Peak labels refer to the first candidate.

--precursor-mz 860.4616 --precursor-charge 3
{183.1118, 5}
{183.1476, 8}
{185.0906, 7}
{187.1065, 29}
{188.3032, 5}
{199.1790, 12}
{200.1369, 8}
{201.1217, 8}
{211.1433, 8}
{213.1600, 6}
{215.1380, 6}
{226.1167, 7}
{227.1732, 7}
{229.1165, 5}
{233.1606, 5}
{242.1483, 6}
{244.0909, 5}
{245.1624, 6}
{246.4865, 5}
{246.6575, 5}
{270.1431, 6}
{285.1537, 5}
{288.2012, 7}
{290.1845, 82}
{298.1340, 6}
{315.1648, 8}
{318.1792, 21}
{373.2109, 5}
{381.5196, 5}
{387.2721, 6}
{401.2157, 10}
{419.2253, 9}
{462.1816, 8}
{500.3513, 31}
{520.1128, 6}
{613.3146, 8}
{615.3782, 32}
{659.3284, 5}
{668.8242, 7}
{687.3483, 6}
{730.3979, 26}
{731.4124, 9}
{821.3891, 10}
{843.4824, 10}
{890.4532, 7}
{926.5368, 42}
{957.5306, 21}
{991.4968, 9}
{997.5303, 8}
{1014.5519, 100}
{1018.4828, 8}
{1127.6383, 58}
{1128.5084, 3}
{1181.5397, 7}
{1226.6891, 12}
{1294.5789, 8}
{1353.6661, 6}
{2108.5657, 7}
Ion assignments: 288.20 y2 +LR | 387.27 y3 +V | 500.35 y4 +L | 615.38 y5 +D | 730.40 y6 +D | 843.48 y7 +L | 957.53 y8 +N | 1014.55 y9 +G | 1127.64 y10 +L | 1226.69 y11 +V | 318.18 b2 +[Carbamidomethyl]-LF | 419.23 b3 +T | 890.45 b7 | 991.50 b8 +T | 613.31 b10^2 +FS | 1353.67 b11 +Q | 997.53 y9-NH3 | 401.22 b3-H2O | 668.82 b11-NH3^2 | 290.18 a2 | 201.12 internal-ID-CO | 213.16 internal-VL | 215.14 internal-TI | 229.12 internal-ID | 285.15 internal-LGN | 315.16 internal-SQV
Putative IDs:
#1 [Carbamidomethyl]-LFTIDKDTFSQVLGNLDDLVLR (prob. 70%)
#2 other (prob. 30%)
Precursor neutral mass: 2578.363 Da

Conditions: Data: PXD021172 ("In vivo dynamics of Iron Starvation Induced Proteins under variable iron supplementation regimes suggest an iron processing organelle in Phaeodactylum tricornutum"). Species: Phaeodactylum tricornutum. Protease used: trypsin. Measured on Q Exactive Plus.